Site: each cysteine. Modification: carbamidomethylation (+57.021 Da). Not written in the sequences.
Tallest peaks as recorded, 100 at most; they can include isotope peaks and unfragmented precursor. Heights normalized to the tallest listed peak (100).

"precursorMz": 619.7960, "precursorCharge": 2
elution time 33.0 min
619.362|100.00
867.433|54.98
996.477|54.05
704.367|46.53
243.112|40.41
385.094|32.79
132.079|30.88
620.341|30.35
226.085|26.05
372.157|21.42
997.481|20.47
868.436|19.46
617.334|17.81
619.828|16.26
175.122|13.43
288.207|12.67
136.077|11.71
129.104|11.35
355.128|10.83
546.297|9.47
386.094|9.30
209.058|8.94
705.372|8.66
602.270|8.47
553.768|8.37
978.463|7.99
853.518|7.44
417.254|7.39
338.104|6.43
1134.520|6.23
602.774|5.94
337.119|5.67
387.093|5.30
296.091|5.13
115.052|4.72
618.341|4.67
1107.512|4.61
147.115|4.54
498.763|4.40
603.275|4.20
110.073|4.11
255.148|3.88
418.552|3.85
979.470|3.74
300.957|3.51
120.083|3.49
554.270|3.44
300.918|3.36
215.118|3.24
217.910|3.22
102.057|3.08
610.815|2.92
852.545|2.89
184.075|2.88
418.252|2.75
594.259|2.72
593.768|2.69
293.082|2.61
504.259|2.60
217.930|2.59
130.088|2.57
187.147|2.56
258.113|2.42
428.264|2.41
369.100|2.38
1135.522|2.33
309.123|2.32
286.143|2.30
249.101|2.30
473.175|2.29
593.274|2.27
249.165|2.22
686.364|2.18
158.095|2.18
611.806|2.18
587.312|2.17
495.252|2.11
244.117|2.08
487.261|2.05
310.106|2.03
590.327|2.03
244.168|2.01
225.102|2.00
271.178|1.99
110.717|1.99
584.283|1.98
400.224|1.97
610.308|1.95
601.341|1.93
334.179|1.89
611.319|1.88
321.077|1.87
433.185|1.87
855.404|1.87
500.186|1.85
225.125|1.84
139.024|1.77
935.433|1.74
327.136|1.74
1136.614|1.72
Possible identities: {"NQEYSAEEIR": "high, 99%"}
Mods: none; Formula: C51H79N15O21; Monoisotopic mass: 1237.5575 Da; From protein: Fructose-1,6-bisphosphatase class 3 (fbp, A0AAW9K4C8); Organism: Carnobacterium maltaromaticum; Order taken from the database: N1-Q2
Identified fragments:
  175.122 y1
  288.207 y2
  417.254 y3
  546.297 y4
  617.334 y5
  704.367 y6
  867.433 y7
  996.477 y8
  243.112 b2
  372.157 b3
  158.095 y1-NH3
  271.178 y2-NH3
  400.224 y3-NH3
  978.463 y8-H2O
  1107.512 y9-NH3
  553.768 y9-H2O²⁺
  225.102 b2-H2O
  226.085 b2-NH3
  355.128 b3-NH3
  215.118 a2
  258.113 internal QE
  102.057 imm(E)
  136.077 imm(Y)
  244.117 b2 M+1
  554.270 y9-H2O²⁺ M+1
  618.341 y5 M+1
  705.372 y6 M+1
  868.436 y7 M+1
  979.470 y8-H2O M+1
  997.481 y8 M+1

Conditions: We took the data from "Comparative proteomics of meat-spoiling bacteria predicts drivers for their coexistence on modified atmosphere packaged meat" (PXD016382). Enzyme: trypsin. Spectra from Q Exactive HF-X, fragmentation method HCD.